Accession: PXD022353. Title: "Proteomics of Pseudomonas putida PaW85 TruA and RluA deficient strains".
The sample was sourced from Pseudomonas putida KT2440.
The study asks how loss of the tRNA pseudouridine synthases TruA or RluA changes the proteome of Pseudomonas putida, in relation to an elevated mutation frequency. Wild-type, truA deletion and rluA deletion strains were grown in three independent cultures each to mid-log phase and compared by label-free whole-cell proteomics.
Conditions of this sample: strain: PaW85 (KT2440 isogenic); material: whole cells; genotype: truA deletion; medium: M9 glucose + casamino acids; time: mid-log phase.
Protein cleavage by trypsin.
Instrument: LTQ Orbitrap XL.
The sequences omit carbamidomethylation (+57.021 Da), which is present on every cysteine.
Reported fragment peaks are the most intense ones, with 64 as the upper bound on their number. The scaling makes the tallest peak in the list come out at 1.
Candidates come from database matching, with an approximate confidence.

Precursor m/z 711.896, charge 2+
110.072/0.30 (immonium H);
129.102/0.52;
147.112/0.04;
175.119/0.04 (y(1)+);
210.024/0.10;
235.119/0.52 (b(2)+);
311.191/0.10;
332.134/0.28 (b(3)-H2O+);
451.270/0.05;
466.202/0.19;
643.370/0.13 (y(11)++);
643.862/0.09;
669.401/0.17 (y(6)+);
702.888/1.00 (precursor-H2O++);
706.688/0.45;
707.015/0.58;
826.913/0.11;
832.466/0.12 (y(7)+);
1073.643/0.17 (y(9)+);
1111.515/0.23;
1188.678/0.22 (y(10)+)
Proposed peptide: HPDKIYPGQVLR
Confidence in the match: 0.99
Modified residues: none
Formula: C65H103N19O17
Cleavages seen: 6 of 11
Observed mass: 1421.777 Da
Stretches of unproven order: K4-I5, P7-L11